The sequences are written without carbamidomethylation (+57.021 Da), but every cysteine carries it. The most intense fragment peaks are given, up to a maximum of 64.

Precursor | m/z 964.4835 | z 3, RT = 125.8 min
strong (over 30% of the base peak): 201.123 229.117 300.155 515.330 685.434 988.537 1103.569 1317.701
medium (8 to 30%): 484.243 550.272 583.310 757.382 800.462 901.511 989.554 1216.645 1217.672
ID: DLATTVTETDEVEAVTIDSTDGLNILR
Estimated probability: 90%
Formula: C121H203N31O50 | Bonds covered: 10 of 26 | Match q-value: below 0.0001 | Order not shown by the fragments: D1-L2, T4-V15, G22-L23, N24-R27
Annotation: y10 (1103.569), b2 (229.117), y12 (1317.701), y6 (685.434), a2 (201.123), b3 (300.155), y9 (988.537), y4 (515.330), y8 (901.511), y11 (1216.645), y7 (800.462), b5-H2O (484.243), b6-H2O (583.310)

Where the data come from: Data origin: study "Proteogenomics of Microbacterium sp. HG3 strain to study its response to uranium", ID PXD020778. The sample was taken from Microbacterium sp. Experimental condition: strain: HG3. The digestion used trypsin. Data acquired on Q Exactive HF.